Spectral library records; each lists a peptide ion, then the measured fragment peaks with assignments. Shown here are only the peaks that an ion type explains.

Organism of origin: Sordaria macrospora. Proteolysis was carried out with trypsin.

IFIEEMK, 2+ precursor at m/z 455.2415
    [84.081,1.3] <immonium K-NH3>
    [86.097,100.0] <immonium L/I>
    [120.081,31.7] <immonium F>
    [129.102,5.8] <y1-H2O+>
    [130.086,2.2] <y1-NH3+>
    [147.113,6.3] <y1+>
    [215.137,1.6] <int IE-CO>
    [233.164,54.2] <a2+>
    [243.133,5.9] <int IE>
    [259.092,3.9] <int EE>
    [260.140,7.5] <y2-H2O+>
    [261.160,18.2] <b2+>
    [278.153,19.0] <y2+>
    [372.174,14.2] <int IEE>
    [389.185,9.8] <y3-H2O+>
    [390.202,2.5] <int FIE>
    [398.700,1.0] <y6++>
    [407.195,6.3] <y3+>
    [503.217,1.1] <int IEEM>
    [518.227,5.4] <y4-H2O+>
    [519.243,5.0] <int FIEE>
    [536.239,14.7] <y4+>
    [649.324,45.5] <y5+>
    [796.388,21.8] <y6+>
Conf.: 99%